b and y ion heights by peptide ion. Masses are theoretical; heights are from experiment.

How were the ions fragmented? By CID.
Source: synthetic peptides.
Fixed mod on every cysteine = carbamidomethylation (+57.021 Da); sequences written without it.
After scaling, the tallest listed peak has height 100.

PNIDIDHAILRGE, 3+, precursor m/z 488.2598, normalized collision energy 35
1138.585[2] [y10]
1023.558[2] [y9]
910.474[3] [y8]
876.421[3] [b8]
805.384[3] [b7]
795.447[5] [y7]
683.360[84] [y12(2+)]
668.325[25] [b6]
658.388[69] [y6]
629.849[3] [b11(2+)]
626.338[86] [y11(2+)]
587.351[82] [y5]
569.796[100] [y10(2+)]
553.298[7] [b5]
551.798[7] [b10(2+)]
512.283[73] [y9(2+)]
495.256[3] [b9(2+)]
474.267[39] [y4]
455.741[36] [y8(2+)]
440.214[37] [b4]
438.714[64] [b8(2+)]
403.196[60] [b7(2+)]
398.227[42] [y7(2+)]
361.183[9] [y3]
329.698[3] [y6(2+)]
325.187[14] [b3]
294.179[2] [y5(2+)]
237.637[1] [y4(2+)]
212.103[36] [b2]
205.082[1] [y2]
148.060[2] [y1]

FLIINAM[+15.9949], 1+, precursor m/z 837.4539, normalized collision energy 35
690.385[2] [y6]
672.408[100] [b6]
601.371[33] [b5]
577.301[31] [y5]
487.328[15] [b4]
464.217[64] [y4]
374.244[23] [b3]
351.133[42] [y3]
261.160[8] [b2]
237.090[3] [y2]

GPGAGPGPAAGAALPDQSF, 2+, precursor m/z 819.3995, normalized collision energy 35
1385.681[2] [b17]
1355.659[9] [y15]
1298.638[2] [y14]
1144.563[1] [y12]
1047.510[17] [y11]
1045.542[100] [b14]
976.473[4] [y10]
932.458[17] [b13]
905.436[9] [y9]
861.421[5] [b12]
848.415[2] [y8]
790.384[2] [b11]
777.378[7] [y7]
733.363[8] [b10]
706.341[21] [y6]
662.326[4] [b9]
593.257[89] [y5]
283.140[2] [b4]